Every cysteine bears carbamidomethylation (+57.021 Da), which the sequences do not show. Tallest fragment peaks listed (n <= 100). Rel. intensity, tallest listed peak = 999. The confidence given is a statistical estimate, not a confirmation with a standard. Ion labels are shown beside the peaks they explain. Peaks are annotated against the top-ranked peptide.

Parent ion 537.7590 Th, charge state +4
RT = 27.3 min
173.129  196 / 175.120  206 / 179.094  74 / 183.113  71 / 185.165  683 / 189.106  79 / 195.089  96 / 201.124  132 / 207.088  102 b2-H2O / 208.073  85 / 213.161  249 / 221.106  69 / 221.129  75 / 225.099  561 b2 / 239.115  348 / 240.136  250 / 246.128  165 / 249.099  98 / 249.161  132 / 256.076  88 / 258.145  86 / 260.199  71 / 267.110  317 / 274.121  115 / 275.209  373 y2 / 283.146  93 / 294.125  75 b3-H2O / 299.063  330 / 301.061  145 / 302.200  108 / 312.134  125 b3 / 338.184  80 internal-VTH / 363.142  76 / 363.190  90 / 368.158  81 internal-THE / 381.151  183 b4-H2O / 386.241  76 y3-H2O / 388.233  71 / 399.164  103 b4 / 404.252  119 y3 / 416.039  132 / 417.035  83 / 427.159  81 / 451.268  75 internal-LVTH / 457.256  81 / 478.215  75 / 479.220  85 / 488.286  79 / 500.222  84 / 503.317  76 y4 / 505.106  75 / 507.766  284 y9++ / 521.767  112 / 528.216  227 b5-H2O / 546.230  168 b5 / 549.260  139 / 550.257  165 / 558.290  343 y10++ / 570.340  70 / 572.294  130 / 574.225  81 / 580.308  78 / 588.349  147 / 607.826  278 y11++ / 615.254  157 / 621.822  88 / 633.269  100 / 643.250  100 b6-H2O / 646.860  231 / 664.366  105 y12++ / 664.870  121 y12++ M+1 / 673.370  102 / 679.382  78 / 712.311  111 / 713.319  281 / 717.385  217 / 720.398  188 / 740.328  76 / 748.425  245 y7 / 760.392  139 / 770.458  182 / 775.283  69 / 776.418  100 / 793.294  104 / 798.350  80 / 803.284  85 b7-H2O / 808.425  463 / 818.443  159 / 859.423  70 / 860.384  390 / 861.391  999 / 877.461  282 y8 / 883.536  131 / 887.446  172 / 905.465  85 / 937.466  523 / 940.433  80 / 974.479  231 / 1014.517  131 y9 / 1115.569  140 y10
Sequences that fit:
#1 SHSSFS(fo)CLVTHEGSTVEKK (50%)
#2 SHSSFSCLVT(fo)HEGSTVEKK (10%)
Precursor neutral mass: 2147.007 Da

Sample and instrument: Biological source: Ursus arctos arctos. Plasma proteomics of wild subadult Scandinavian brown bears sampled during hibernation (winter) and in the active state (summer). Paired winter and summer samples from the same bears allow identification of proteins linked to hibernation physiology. Recorded for this sample: material: blood plasma (EDTA); extract: 50K MWCO filter permeate. The protease used was trypsin. Instrument and fragmentation method: Q Exactive HF, HCD.